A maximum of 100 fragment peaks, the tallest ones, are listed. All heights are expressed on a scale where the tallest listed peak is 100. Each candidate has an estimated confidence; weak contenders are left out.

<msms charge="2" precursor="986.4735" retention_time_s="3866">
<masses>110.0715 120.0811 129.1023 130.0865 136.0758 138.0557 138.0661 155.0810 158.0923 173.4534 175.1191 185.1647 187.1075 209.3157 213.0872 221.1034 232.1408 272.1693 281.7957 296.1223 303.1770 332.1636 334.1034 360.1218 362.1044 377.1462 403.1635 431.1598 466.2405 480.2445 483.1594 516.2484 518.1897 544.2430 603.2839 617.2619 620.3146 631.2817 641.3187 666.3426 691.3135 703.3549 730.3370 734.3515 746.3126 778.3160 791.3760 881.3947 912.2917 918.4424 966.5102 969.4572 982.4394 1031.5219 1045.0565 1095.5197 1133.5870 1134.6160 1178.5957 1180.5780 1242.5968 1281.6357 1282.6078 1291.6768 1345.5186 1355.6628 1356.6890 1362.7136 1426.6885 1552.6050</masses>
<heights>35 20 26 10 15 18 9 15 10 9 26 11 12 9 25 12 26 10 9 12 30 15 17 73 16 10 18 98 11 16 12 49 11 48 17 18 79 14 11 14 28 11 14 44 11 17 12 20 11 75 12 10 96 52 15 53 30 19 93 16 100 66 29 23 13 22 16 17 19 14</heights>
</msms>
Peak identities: 1242.5968 = y_11 | 431.1598 = internal PDM[Oxidation]A | 982.4394 = y_9 | 1178.5957 = y_11-CH4SO | 620.3146 = y_6 | 918.4424 = y_9-CH4SO | 360.1218 = internal PDM[Oxidation] | 1095.5197 = y_10 | 1031.5219 = y_10-CH4SO | 544.2430 = internal PDM[Oxidation]AI | 734.3515 = y_7 | 303.1770 = y_3 | 691.3135 = internal PDM[Oxidation]AIF | 232.1408 = y_2 | 175.1191 = y_1 | 1291.6768 = y_12-CH4SO | 1355.6628 = y_12 | 881.3947 = y_8 | 120.0811 = imm(F) | 1426.6885 = y_13 | 617.2619 = b_6 | 334.1034 = internal DM[Oxidation]A | 603.2839 = y_6-NH3 | 1362.7136 = y_13-CH4SO | 332.1636 = internal M[Oxidation]AI | 136.0758 = imm(Y) | 666.3426 = b_7-CH4SO | 730.3370 = b_7 | 187.1075 = b_2 | 466.2405 = y_4 | 158.0923 = y_1-NH3
Best match: VSPDM[Oxidation]AIFITM[Oxidation]NPGYAGR - 0.99
Modifications: oxidation on M5 and oxidation on M11 | Elemental formula: C86H134N22O27S2 | Calculated mass: 1970.9230 Da | Intensity explained: 64% | Cleavages seen: 13 of 17 | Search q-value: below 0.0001 | Taxon: Homo sapiens | Residues whose order the peaks leave open: V1-S2, P3-M5, P13-G14

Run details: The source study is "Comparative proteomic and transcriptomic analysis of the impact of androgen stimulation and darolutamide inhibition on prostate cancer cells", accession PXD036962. Taxon: Homo sapiens. Sample details: strain: VCaP; material: prostate cancer cell line. The protease here was trypsin. Recorded with HCD fragmentation (instrument: Q Exactive Plus).